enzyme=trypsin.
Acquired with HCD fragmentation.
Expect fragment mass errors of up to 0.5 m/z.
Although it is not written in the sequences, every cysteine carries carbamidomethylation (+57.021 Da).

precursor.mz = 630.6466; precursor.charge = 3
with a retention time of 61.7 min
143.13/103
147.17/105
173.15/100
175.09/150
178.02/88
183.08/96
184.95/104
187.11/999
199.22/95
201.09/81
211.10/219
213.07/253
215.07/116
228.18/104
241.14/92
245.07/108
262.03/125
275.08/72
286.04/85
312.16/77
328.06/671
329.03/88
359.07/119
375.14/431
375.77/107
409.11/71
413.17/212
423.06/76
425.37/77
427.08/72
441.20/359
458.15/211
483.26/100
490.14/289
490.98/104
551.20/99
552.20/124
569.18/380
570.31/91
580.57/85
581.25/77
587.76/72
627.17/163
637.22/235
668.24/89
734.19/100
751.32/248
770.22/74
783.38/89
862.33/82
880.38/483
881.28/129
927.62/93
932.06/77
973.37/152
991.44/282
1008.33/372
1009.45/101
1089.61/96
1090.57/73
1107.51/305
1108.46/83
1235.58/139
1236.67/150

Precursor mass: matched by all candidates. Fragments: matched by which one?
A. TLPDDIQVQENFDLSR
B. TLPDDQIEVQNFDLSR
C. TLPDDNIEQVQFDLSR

The answer is A. Matches (b and y ions) = 16 for A, 12 for B and 8 for C.

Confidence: confident, 99%
Peaks accounted for: y1 = 175.09; a2 = 187.11; b2 = 215.07; y2-NH3 = 245.07; y2 = 262.03; b3 = 312.16; b6++ = 328.06; y3 = 375.14; b4-H2O = 409.11; b4 = 427.08; y4 = 490.14; y4 M+1 = 490.98; b11++ = 627.17; y5 = 637.22; y6 = 751.32; b7 = 783.38; y7-H2O = 862.33; y7 = 880.38; y7 M+1 = 881.28; y8 = 1008.33; y8 M+1 = 1009.45; y9 = 1107.51; y9 M+1 = 1108.46; y10 = 1235.58